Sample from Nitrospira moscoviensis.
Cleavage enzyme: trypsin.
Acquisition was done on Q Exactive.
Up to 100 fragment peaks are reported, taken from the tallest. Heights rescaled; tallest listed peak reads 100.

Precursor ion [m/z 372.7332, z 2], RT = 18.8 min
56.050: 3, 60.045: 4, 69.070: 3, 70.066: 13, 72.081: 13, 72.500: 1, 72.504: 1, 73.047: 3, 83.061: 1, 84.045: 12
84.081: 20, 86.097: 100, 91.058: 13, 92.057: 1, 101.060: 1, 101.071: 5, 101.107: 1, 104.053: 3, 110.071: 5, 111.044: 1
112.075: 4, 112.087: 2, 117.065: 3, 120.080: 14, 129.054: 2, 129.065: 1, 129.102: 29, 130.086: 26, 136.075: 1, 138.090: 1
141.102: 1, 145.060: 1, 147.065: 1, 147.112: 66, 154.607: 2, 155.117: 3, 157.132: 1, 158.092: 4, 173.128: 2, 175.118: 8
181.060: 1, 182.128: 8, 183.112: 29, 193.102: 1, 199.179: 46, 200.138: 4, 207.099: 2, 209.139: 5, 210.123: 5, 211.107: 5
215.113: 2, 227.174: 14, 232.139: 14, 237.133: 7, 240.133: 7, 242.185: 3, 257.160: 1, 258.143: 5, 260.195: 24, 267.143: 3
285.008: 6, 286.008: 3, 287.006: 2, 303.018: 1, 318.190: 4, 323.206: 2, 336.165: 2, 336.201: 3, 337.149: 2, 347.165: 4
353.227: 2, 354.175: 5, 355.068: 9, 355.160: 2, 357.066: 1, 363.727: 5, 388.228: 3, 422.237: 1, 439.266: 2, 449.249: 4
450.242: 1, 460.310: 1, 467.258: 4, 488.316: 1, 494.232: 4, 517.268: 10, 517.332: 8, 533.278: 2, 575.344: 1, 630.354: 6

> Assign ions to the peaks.
147.112 = y1, 260.195 = y2, 460.310 = y4, 517.332 = y5, 129.102 = y1-H2O, 130.086 = y1-NH3, 242.185 = y2-H2O, 210.123 = b2-H2O, 211.107 = b2-NH3, 267.143 = b3-H2O, 354.175 = b4-H2O, 355.160 = b4-NH3, 467.258 = b5-H2O, 101.071 = a1, 200.138 = a2, 257.160 = a3, 363.727 = parent-H2O 2+, 117.065 = int. GS-CO, 145.060 = int. GS, 199.179 = int. IL-CO, 227.174 = int. IL, 240.133 = int. GSI-H2O, 258.143 = int. GSI, 60.045 = Imm-S, 72.081 = Imm-V, 84.045 = Imm-Q-NH3, 84.081 = Imm-K-NH3, 86.097 = Imm-L/I, 101.107 = Imm-K

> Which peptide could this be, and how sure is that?
QVGSILK
Confidence: good, 90%
Alternative assignments: n/a